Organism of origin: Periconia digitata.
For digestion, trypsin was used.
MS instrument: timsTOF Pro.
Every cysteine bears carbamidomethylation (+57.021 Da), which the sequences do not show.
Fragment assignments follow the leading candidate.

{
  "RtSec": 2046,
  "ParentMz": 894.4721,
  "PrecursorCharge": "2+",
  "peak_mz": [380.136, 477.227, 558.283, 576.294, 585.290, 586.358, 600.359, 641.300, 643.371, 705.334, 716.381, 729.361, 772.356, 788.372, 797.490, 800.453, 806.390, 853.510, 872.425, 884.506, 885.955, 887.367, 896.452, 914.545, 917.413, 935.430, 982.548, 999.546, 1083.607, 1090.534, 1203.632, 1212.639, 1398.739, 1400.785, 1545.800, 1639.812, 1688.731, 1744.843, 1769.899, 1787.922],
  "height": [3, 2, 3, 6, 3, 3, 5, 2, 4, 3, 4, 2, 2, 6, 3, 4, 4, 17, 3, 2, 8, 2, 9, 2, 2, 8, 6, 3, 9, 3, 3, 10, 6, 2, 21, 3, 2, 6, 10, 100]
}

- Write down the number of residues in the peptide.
  17 residues.

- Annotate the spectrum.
  1787.922 -> parent, 1545.800 -> y15, 853.510 -> y9, 1212.639 -> y12, 1083.607 -> y11, 935.430 -> b8, 885.955 -> parent-NH3 2+, 576.294 -> b5, 1398.739 -> y14, 982.548 -> y10, 788.372 -> b7-H2O, 806.390 -> b7, 643.371 -> y7, 586.358 -> y6, 558.283 -> b5-H2O, 705.334 -> b6, 917.413 -> b8-H2O, 477.227 -> b4

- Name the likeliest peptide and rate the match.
  IEFSVETEPLGTAGPLK, 0.99

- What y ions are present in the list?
  y6, y7, y9, y10, y11, y12, y14 and y15.

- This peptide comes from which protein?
  Mannose-1-phosphate guanyltransferase (PDIGIT_LOCUS3716, A0A9W4UAH5), residues 75 to 91.

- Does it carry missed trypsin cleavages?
  Missed cleavages: none.